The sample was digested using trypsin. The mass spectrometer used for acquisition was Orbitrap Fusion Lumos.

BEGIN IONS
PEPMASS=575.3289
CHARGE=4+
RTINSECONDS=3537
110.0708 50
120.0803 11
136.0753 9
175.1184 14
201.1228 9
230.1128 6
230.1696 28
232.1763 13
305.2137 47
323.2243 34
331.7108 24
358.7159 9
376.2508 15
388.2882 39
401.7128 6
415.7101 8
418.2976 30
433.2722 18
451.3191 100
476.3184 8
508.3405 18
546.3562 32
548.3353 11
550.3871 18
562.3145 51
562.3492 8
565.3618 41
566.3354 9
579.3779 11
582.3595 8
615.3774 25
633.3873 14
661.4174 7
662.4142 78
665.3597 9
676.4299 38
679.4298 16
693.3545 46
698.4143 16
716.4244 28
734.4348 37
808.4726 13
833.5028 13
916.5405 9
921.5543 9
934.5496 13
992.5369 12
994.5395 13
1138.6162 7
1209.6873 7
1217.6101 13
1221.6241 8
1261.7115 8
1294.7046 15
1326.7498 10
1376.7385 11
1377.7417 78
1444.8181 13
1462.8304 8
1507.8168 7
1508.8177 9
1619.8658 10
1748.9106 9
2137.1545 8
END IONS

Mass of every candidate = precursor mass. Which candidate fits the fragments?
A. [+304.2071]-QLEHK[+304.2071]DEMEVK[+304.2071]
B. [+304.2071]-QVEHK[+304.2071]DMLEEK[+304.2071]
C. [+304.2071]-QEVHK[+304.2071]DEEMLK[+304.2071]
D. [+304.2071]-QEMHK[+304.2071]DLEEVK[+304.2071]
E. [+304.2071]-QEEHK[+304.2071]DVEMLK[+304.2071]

D, which is [+304.2071]-QEMHK[+304.2071]DLEEVK[+304.2071]. Matched b and y ion counts: 7 for A, 2 for B, 3 for C, 12 for D and 3 for E.

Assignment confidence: near certain
Labelled peaks: y1 (451.32), y2 (550.39), y3 (679.43), y4 (808.47), y5 (921.55), b1 (433.27), b2 (562.31), b3 (693.35), b4++ (415.71), b6 (1377.74), b8 (1619.87), b9 (1748.91), y3-H2O (661.42), a3 (665.36), K[+304.2071]D internal (548.34), H immonium (110.07), whole tag (305.21)